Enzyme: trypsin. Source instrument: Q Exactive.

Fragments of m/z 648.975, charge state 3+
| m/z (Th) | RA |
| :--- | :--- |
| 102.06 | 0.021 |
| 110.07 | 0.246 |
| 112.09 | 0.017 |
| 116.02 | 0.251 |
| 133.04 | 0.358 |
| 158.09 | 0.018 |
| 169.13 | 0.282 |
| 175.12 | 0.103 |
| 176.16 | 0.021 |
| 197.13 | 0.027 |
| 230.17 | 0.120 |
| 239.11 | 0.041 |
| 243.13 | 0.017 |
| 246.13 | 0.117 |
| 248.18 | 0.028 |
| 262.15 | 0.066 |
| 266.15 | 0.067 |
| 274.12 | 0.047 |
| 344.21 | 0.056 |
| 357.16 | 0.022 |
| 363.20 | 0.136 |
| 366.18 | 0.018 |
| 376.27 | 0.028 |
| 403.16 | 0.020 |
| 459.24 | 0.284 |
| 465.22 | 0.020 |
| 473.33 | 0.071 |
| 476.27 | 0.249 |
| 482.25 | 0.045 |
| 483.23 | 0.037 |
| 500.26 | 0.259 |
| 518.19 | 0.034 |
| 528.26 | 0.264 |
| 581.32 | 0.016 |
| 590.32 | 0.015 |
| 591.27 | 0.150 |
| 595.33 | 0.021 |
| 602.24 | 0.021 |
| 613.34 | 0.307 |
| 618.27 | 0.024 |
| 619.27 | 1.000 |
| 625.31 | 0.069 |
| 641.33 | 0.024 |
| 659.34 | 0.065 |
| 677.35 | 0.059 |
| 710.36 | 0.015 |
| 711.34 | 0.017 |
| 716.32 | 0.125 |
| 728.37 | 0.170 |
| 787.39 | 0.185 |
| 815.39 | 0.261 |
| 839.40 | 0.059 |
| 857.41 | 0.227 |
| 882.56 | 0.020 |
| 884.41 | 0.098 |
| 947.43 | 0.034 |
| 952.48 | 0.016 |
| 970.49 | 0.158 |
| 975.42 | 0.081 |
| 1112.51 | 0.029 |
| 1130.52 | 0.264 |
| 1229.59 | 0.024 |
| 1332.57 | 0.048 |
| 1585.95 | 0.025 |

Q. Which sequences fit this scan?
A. [TMT6plex]-NDC[Carbamidomethyl]PVC[Carbamidomethyl]LEDIHTSR, very strong

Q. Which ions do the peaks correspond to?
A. 175.12 = y1 | 262.15 = y2 | 363.20 = y3 | 500.26 = y4 | 613.34 = y5 | 728.37 = y6 | 857.41 = y7 | 970.49 = y8 | 1130.52 = y9 | 1229.59 = y10 | 344.21 = b1 | 459.24 = b2 | 619.27 = b3 | 716.32 = b4 | 815.39 = b5 | 975.42 = b6 | 1332.57 = b9 | 158.09 = y1-NH3 | 482.25 = y4-H2O | 483.23 = y4-NH3 | 595.33 = y5-H2O | 710.36 = y6-H2O | 711.34 = y6-NH3 | 839.40 = y7-H2O | 952.48 = y8-H2O | 1112.51 = y9-H2O | 602.24 = b3-NH3 | 591.27 = a3 | 787.39 = a5 | 947.43 = a6 | 169.13 = internal PV-CO | 197.13 = internal PV | 239.11 = internal HT | 243.13 = internal LE | 246.13 = internal C[Carbamidomethyl]L-CO | 274.12 = internal C[Carbamidomethyl]L | 357.16 = internal C[Carbamidomethyl]PV | 366.18 = internal DIH | 403.16 = internal C[Carbamidomethyl]LE | 518.19 = internal C[Carbamidomethyl]LED | 102.06 = imm(E) | 110.07 = imm(H) | 112.09 = imm(R-NH3) | 133.04 = imm(C(cam)) | 230.17 = whole tag

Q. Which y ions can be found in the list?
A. y1, y2, y3, y4, y5, y6, y7, y8, y9 and y10.

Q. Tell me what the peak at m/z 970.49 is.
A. m/z 970.49 represents y8, namely the last 8 residues (LEDIHTSR), charge 1+.